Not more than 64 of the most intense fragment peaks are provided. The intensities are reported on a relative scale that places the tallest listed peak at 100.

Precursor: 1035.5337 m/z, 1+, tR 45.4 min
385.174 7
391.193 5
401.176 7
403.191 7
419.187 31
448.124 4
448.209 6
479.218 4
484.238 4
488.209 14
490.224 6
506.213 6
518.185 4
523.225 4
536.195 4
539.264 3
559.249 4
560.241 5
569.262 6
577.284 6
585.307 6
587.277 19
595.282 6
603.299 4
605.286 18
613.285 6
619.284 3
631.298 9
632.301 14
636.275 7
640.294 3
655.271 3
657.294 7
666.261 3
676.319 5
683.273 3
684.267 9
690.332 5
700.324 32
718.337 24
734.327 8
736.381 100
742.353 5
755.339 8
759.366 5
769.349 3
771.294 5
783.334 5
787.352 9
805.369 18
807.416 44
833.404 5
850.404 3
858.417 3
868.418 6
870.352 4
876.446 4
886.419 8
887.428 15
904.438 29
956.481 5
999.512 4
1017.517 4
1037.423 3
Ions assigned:
mz,ion
736.381,y7
807.416,y8 +A
484.238,b5
631.298,b6 +F
718.337,b7 +S
805.369,b8 +S
904.438,b9 +V
700.324,b7-H2O
787.352,b8-H2O
886.419,b9-H2O
690.332,a7
876.446,a9
1017.517,parent-H2O
403.191,internal-APSF
419.187,internal-PSFS
605.286,internal-PSFSSV
Peptide: EVAPSFSSVL (99%)
Formula: C47H74N10O16 | Monoisotopic mass: 1034.5284 Da | Mass error: -1.9 ppm | Share of listed intensity explained: 55% | Cleavages seen: 7 of 9 | Protein match: Myosin light chain kinase, smooth muscle (MYLK, Q15746) | Taxon: Homo sapiens | Observed mass: 1034.526 Da

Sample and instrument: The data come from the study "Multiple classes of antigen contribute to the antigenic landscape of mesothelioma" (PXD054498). Sample from Homo sapiens. Sample details: material: pleural effusion cells; clinical group: epithelioid malignant pleural mesothelioma; extract: HLA class I peptides (W6/32 immunoprecipitation). A protease was not used on the sample before the peptides were measured. Data were collected on Bruker Daltonics timsTOF series.